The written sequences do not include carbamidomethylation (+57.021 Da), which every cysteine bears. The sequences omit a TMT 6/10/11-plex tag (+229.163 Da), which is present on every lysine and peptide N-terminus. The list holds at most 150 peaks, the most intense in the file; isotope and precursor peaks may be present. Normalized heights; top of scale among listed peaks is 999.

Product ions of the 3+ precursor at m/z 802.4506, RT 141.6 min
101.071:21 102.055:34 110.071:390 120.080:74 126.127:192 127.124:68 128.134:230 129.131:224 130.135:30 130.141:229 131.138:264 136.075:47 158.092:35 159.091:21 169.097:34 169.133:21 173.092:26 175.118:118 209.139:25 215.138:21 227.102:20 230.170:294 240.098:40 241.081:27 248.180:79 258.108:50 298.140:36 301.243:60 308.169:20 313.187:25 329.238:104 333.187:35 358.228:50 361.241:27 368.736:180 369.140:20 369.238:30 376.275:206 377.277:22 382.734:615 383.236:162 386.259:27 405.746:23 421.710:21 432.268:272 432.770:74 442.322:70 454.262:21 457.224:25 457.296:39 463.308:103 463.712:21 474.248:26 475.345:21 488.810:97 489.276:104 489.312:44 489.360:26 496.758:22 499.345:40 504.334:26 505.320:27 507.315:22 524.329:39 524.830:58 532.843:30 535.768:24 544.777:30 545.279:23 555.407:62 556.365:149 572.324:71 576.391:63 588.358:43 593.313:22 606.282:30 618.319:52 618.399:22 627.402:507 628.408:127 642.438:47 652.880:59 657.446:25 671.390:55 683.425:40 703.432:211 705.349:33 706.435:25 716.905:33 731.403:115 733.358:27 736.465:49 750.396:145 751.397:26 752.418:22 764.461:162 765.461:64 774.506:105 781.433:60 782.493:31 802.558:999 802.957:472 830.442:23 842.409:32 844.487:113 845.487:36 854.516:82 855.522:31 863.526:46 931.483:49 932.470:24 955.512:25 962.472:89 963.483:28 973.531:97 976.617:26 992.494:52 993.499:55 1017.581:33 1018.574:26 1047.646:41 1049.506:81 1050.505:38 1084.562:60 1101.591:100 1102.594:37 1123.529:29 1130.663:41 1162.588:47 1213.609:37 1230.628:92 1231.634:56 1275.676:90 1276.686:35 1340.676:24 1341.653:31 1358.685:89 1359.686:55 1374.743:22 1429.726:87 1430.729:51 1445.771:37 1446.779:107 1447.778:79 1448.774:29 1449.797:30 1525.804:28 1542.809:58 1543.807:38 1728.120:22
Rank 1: QVVAHVLAQEQELLEGVSAR
Reliability: 99%
Modifications: only the fixed ones
Molecular formula: C102[13C]4H178N29[15N]O33
Calculated monoisotopic mass: 2404.3277 Da
Precursor mass error: +0.9 ppm
Intensity explained: 54%
Source protein: Promyelocytic leukemia (PML, A0ABI7YN18)
Location: 281-300
Species: Felis catus
Precursor neutral mass: 2404.330 Da
Fragment assignments:
ion	m/z
immonium Q	101.07
immonium E	102.06
immonium H	110.07
reporter	126.13
reporter	127.12
reporter	128.13
reporter	129.13
reporter	130.14
reporter	130.14
reporter	131.14
y1-NH3+	158.09
y1+	175.12
whole tag	230.17
QE-H2O internal	240.10
QE internal	258.11
VAH internal	308.17
LAQ internal	313.19
y3+	333.19
b1+	358.23
b5++	382.73
b5++ isotope	383.24
b6++	432.27
b6++ isotope	432.77
b2+	457.30
b7++	488.81
y5+	489.28
b7++ isotope	489.31
b8++	524.33
b3+	556.37
b9++	588.36
y6+	618.32
b4+	627.40
b4+ isotope	628.41
b10++	652.88
b11++	716.91
y7+	731.40
a5+	736.47
b5+	764.46
b5+ isotope	765.46
b12++	781.43
y8+	844.49
y8+ isotope	845.49
b6+	863.53
y9-H2O+	955.51
y9+	973.53
b7+	976.62
b8+	1047.65
y10-NH3+	1084.56
y10+	1101.59
y10+ isotope	1102.59
y11-NH3+	1213.61
y11+	1230.63
y11+ isotope	1231.63
y12-H2O+	1340.68
y12-NH3+	1341.65
y12+	1358.69
y12+ isotope	1359.69
y13+	1429.73
y13+ isotope	1430.73
y14+	1542.81
y14+ isotope	1543.81

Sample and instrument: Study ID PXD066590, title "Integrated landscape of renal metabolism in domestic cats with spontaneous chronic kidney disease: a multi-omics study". The sample was obtained from Felis catus. Enzymatic digestion was performed using trypsin. Measured on Orbitrap Fusion Lumos.